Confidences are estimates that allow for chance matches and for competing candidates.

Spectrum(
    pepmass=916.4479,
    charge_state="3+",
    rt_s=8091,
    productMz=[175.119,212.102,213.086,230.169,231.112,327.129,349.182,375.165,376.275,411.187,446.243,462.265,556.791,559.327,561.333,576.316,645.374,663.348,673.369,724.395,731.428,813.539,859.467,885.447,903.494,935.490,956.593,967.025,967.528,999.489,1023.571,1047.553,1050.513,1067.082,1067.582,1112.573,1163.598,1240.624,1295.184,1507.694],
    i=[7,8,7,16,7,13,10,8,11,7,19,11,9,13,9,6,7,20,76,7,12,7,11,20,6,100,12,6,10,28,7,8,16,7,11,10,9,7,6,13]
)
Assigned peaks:
- 935.490: y8
- 673.369: b4
- 999.489: b7
- 885.447: b6
- 446.243: b2
- 1050.513: y9
- 230.169: cleaved tag
- 327.129: int NPD
- 559.327: b3
- 1507.694: y14
- 462.265: y4
- 1112.573: b8
- 349.182: y3
- 561.333: y5
- 1163.598: y10
- 212.102: int NP
- 375.165: int PNY
- 213.086: int PD
- 175.119: y1
- 724.395: y6
- 1240.624: b9
- 645.374: a4
Call: (tmt)-TDLNPDNLQGGDDLDPNYVLSSR
Reliability: almost certain, 99%
Modifications: a TMT 6/10/11-plex tag on the N-terminus
Monoisotopic mass: 2746.3249 Da
Mass error: -1.1 ppm
Backbone bonds with an ion: 15 of 22
Protein's organism: Felis catus
Order not shown by the fragments: T1-D2, P5-D6, G10-D13, P16-N17

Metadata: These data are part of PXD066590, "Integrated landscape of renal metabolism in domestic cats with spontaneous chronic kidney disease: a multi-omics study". Organism(s): Felis catus. Sample details: material: kidney cortex. Digestion of the proteins employed trypsin. Instrument used: Orbitrap Fusion Lumos.